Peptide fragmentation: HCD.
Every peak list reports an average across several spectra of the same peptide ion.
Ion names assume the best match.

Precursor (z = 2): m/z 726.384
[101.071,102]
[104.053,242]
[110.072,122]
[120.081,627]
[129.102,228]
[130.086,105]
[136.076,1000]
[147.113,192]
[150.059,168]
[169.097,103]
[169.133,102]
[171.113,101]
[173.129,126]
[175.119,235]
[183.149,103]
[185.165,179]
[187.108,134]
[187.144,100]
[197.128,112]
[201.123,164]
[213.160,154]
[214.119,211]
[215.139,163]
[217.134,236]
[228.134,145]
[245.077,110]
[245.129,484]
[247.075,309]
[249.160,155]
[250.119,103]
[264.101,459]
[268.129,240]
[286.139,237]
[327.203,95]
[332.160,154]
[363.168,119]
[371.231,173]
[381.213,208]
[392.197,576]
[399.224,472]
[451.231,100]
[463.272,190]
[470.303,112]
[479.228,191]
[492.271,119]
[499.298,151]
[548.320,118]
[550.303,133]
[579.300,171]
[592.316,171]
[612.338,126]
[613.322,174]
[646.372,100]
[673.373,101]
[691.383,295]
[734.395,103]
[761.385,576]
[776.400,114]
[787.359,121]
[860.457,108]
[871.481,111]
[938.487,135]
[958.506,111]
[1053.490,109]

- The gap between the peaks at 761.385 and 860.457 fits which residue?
  Between the peaks lies a gap of 99.072, matching valine (V), for which the residue mass is 99.068.

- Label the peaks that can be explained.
  150.059	y1 +M
264.101	y2 +N
363.168	y3 +V
761.385	y7
860.457	y8 +V
201.123	b2 +IS
592.316	b5 +PFF
691.383	b6 +V
247.075	y2-NH3
673.373	b6-H2O
958.506	b9-H2O
173.129	a2
268.129	internal PST-H2O
286.139	internal PST
327.203	internal IVN
332.160	internal SPF
392.197	internal PFF
399.224	internal PSTI
479.228	internal SPFF
612.338	internal PSTIVN
104.053	imm M
120.081	imm F

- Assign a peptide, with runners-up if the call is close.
  ISPFFVPSTIVNM
Confidence: confident
Alternatives: -

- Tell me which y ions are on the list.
  y1, y2, y3, y7 and y8.

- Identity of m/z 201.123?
  The identity of the m/z 201.123 peak is b2: the first 2 residues (IS), charge 1+.